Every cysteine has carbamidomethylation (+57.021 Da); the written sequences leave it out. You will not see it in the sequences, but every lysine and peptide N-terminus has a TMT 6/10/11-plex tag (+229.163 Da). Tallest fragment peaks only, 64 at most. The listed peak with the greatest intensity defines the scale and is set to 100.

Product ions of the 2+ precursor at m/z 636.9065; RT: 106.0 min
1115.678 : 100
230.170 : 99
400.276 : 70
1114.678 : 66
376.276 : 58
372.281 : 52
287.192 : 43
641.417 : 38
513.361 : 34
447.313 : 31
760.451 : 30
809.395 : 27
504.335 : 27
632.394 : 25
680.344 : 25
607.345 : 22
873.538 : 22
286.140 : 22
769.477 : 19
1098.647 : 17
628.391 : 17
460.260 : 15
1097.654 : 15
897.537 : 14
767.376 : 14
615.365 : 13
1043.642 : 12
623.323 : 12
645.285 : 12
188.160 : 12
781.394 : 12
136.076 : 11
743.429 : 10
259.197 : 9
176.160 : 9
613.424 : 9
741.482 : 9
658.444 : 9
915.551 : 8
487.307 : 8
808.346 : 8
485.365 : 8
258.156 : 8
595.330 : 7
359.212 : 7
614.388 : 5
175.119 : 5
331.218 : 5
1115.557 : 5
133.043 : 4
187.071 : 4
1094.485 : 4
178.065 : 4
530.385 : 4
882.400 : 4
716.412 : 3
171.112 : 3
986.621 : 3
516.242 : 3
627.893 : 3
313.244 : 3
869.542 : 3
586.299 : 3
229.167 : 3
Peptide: GIIQQQK, near certain, 99%
Modifications: only the fixed ones | Elemental formula: C51[13C]8H103N13[15N]2O15 | Theoretical neutral mass: 1271.7967 Da | Bond coverage: 6 of 6 | Protein: Fer-1-like protein 6 (FER1L6, Q2WGJ9) | Protein positions: 680-686 | Neutral mass: 1271.798 Da
Fragment assignments:
m/z 376.276: y1 +K
m/z 504.335: y2 +Q
m/z 632.394: y3 +Q
m/z 760.451: y4 +Q
m/z 873.538: y5 +I
m/z 986.621: y6 +I
m/z 287.192: b1 +G
m/z 400.276: b2 +I
m/z 513.361: b3 +I
m/z 641.417: b4 +Q
m/z 769.477: b5 +Q
m/z 897.537: b6 +Q
m/z 487.307: y2-NH3
m/z 615.365: y3-NH3
m/z 743.429: y4-NH3
m/z 259.197: a1
m/z 372.281: a2
m/z 485.365: a3
m/z 613.424: a4
m/z 741.482: a5
m/z 869.542: a6
m/z 628.391: precursor-NH3++
m/z 230.170: intact tag
Probably mixed in: ETYGEM[+15.9949]ADCCAK (3+), giving y2 447.313, b2 460.260, y3 607.345, b3 623.323, b4 680.344, y4 767.376, y5 882.400

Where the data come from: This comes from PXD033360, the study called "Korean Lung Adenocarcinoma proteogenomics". Species: Homo sapiens. Experimental condition: material: lung tissue; clinical group: never-smoker lung adenocarcinoma without EGFR or ALK alteration; extract: tryptic peptides, high-pH reversed-phase fraction, global proteome; fraction: 15. Protease used: trypsin. The fragmentation method was HCD, and the measurements were made on Q Exactive.